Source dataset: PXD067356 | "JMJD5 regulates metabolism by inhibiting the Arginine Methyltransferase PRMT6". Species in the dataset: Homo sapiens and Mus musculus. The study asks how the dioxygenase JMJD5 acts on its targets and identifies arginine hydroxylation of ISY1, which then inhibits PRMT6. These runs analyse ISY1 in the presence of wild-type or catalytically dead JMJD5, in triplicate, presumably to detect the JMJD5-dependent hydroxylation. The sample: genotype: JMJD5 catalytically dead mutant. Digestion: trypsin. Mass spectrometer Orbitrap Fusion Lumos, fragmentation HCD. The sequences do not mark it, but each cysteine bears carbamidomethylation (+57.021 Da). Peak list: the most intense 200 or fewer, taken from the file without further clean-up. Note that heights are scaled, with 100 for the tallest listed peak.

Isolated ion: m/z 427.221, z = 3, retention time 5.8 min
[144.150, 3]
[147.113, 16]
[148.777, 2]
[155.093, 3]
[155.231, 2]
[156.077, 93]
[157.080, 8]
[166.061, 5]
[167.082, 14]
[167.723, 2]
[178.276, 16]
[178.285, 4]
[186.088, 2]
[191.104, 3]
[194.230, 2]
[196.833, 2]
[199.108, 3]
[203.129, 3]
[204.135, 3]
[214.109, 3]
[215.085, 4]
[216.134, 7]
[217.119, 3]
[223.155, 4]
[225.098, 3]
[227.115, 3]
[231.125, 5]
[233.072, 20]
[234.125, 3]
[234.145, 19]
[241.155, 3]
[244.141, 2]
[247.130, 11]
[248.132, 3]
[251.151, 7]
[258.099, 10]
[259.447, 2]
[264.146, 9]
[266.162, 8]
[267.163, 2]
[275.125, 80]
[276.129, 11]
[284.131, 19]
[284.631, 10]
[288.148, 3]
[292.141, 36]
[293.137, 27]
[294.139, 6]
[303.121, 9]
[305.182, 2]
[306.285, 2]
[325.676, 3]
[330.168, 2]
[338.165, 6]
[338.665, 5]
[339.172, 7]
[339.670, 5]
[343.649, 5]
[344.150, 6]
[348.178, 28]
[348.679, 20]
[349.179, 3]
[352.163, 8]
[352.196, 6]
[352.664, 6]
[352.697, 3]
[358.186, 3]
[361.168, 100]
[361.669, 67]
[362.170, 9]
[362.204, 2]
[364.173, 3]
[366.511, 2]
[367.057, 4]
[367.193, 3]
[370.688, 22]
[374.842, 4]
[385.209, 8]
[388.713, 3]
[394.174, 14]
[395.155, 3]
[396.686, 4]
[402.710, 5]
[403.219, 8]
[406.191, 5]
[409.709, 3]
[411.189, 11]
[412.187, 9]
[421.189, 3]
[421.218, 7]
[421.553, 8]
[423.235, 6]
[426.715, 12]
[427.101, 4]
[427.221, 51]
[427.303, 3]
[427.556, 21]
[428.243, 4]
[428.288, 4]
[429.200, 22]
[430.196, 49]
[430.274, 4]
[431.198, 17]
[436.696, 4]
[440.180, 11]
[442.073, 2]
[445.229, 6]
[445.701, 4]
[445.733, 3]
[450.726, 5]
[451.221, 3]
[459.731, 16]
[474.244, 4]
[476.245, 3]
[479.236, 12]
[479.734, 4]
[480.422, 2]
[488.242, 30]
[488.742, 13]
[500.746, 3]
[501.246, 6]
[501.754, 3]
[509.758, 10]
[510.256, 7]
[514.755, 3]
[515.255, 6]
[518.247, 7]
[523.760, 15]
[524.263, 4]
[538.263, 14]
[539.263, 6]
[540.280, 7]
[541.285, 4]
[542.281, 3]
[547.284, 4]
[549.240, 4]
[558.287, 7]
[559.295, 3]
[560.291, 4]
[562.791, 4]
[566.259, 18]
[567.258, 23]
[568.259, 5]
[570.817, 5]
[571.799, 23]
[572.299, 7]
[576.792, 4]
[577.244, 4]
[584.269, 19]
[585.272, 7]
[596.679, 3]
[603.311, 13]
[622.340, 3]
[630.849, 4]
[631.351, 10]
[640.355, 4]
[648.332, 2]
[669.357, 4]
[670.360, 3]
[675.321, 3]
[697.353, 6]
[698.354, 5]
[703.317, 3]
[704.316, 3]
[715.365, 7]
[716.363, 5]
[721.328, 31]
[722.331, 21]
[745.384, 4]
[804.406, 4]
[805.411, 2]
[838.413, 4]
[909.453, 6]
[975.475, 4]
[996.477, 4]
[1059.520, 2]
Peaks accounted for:
mz,ion
147.113,y1
234.145,y2
305.182,y3
362.204,y4
476.245,y5
547.284,y6
648.332,y7
745.384,y8
571.799,y12++
225.098,b2
191.104,b3++
367.193,b7++
804.406,b8
402.710,b8++
459.731,b9++
975.475,b10
488.242,b10++
523.760,b11++
216.134,y2-H2O
217.119,y2-NH3
562.791,y12-H2O++
364.173,b3-NH3
518.247,b5-NH3
715.365,b7-H2O
358.186,b7-H2O++
450.726,b9-H2O++
451.221,b9-NH3++
479.236,b10-H2O++
514.755,b11-H2O++
421.218,precursor-H2O+++
427.221,precursor+++
421.553,precursor-H2O+++ isotope
427.556,precursor+++ isotope
479.734,b10-H2O++ isotope
488.742,b10++ isotope
524.263,b11++ isotope
572.299,y12++ isotope
716.363,b7-H2O isotope
805.411,b8 isotope
ID: HSRPGPTANGASK
Probability correct: 99%
Theoretical neutral mass: 1278.6429 Da
Share of listed intensity explained: 20%
Bonds covered: 11 of 12
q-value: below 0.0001
Neutral mass: 1278.641 Da
Order not fixed by the main ion series: P4-G5